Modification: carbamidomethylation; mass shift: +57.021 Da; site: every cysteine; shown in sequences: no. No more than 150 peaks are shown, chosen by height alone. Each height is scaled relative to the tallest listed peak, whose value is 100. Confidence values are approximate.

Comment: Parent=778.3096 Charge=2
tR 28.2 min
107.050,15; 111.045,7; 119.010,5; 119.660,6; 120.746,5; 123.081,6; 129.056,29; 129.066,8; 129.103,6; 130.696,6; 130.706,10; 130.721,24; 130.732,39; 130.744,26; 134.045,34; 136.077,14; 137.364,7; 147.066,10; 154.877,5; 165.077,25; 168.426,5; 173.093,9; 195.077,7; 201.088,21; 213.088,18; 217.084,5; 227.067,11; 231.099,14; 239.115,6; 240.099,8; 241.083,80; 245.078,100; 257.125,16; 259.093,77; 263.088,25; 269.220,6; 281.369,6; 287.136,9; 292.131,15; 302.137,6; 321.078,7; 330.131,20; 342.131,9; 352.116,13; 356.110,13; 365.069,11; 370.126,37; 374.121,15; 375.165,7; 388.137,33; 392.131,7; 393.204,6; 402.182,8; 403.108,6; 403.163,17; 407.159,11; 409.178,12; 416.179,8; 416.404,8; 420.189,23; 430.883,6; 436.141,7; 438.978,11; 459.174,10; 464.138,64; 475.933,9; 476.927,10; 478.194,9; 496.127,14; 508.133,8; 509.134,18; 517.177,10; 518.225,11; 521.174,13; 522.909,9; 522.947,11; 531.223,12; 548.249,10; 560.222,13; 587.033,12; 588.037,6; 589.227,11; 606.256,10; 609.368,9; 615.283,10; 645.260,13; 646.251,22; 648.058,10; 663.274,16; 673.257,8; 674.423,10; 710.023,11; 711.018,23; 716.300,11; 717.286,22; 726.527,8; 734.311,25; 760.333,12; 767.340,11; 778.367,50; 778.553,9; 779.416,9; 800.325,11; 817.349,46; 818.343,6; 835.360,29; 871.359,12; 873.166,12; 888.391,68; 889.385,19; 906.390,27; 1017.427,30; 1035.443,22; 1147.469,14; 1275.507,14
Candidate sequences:
  QQYQDATAEEEED (0.90)
Modified residues: none
Molecular formula: C62H90N16O31
Precursor error: +5.7 ppm
Explained intensity: 42%
Bond coverage: 11 of 12
Residues whose order the peaks leave open: none
Assigned peaks:
- y1, 134.045
- y2, 263.088
- y3, 392.131
- y4, 521.174
- b2, 257.125
- b3, 420.189
- b4, 548.249
- b5, 663.274
- b6, 734.311
- b7, 835.360
- b8, 906.390
- b9, 1035.443
- y2-H2O, 245.078
- y3-H2O, 374.121
- b2-H2O, 239.115
- b2-NH3, 240.099
- b3-H2O, 402.182
- b3-NH3, 403.163
- b4-NH3, 531.223
- b5-H2O, 645.260
- b5-NH3, 646.251
- b6-H2O, 716.300
- b6-NH3, 717.286
- b7-H2O, 817.349
- b8-H2O, 888.391
- b9-H2O, 1017.427
- b11-H2O, 1275.507
- int. TAE, 302.137
- int. AEE, 330.131
- int. EEE-H2O, 370.126
- int. EEE, 388.137
- int. YQD, 407.159
- int. QDAT, 416.179
- int. AEEE, 459.174
- int. YQDA, 478.194
- int. EEEE, 517.177
- imm(Y), 136.077

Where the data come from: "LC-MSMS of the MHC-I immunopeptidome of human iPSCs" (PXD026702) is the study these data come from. The biological material was derived from Homo sapiens. Experimental condition: strain: Fibro-iPSC; material: cells; treatment: untreated; extract: MHC class I immunoprecipitation (W6/32). Prep note: protease digestion skipped. Measurements were performed with Q Exactive HF as the instrument.